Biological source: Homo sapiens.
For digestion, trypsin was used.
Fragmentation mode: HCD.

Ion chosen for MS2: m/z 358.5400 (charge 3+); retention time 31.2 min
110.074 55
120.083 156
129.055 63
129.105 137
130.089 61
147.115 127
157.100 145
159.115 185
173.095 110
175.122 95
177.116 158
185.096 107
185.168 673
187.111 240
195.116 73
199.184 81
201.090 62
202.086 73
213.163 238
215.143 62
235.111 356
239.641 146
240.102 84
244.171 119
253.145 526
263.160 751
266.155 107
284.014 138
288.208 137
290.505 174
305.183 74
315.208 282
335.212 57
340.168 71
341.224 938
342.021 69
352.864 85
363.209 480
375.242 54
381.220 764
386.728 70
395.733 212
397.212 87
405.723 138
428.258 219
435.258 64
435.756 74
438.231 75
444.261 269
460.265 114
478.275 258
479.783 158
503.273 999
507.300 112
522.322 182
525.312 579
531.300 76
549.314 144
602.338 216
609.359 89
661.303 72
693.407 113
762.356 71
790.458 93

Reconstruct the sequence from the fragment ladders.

The precursor, m/z 358.5400 with charge state 3+, has neutral mass 1072.598 Da.

From a start of water plus a proton (19.018), the y ions read from the C-terminal end:
y1 147.115: +128.097 = K
y2 244.171: +97.056 = P
y3 341.224: +97.053 = P
y4 428.258: +87.034 = S
y5 525.312: +97.054 = P
y7 693.407: +168.095 = possibly A + P
y8 790.458: +97.051 = P
The last y ion falls 283.15 short of MH+, which corresponds to possibly P + W

b ions in order from the N-terminus, measured from a proton (1.007):
b2 187.111: +186.104 = possibly S + V
b4 381.220: +194.109 = a mass that would fit P + P
b5 478.275: +97.055 = P
b6 549.314: +71.039 = A

Joining the ladders at b 187.111 and y 790.458: 97.04 = P

Together the steps give <186.104>PPPAPSPPK, with each open stretch written as its mass.

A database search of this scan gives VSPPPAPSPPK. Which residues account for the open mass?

VS accounts for the 186.104 gap (calc. 186.100).
Peptide mass: 1072.592 Da (calculated).

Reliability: firm, 99%
Labelled peaks: 129.105 -> y1-H2O, 130.089 -> y1-NH3, 147.115 -> y1, 157.100 -> SP-CO internal, 159.115 -> a2, 185.096 -> SP internal, 187.111 -> b2, 195.116 -> PP internal, 244.171 -> y2, 263.160 -> y5²⁺, 266.155 -> b3-H2O, 341.224 -> y3, 363.209 -> b4-H2O, 381.220 -> b4, 386.728 -> y8-H2O²⁺, 395.733 -> y8²⁺, 428.258 -> y4, 435.258 -> y9-H2O²⁺, 444.261 -> y9²⁺, 460.265 -> b5-H2O, 478.275 -> b5, 507.300 -> y5-H2O, 525.312 -> y5, 531.300 -> b6-H2O, 549.314 -> b6, 693.407 -> y7, 790.458 -> y8